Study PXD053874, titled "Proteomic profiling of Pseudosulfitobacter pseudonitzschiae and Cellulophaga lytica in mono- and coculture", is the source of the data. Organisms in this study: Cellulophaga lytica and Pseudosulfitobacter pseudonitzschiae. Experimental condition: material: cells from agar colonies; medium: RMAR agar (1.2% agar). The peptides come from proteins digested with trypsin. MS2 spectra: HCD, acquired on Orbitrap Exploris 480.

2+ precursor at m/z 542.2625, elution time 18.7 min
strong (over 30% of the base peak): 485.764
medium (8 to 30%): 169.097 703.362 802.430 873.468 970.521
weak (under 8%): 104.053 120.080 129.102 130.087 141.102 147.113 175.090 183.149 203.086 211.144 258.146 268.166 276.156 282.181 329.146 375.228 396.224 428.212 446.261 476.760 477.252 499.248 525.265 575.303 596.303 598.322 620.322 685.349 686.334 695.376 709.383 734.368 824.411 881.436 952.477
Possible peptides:
- MAFNGEVSTK (0.90)
Formula: C46H74N12O16S
Calculated mass: 1082.5066 Da
Mass error: +3.5 ppm
Matched intensity: 8%
Cleavages seen: 5 of 9
Protein's organism: Cellulophaga lytica
Fragment annotation:
| m/z | ion |
|---|---|
| 104.053 | immonium M |
| 120.080 | immonium F |
| 129.102 | y1-H2O |
| 130.087 | y1-NH3 |
| 147.113 | y1 |
| 175.090 | a2 |
| 203.086 | b2 |
| 620.322 | y6 |
| 734.368 | y7 |
| 881.436 | y8 |
| 952.477 | y9 |
Apparently also in the isolation window: IPAVQEAVEK [z=2] - b2 211.144, y2 276.156, b3 282.181, y4 446.261, y5 575.303, y6 703.362, y7 802.430, y8 873.468, y9 970.521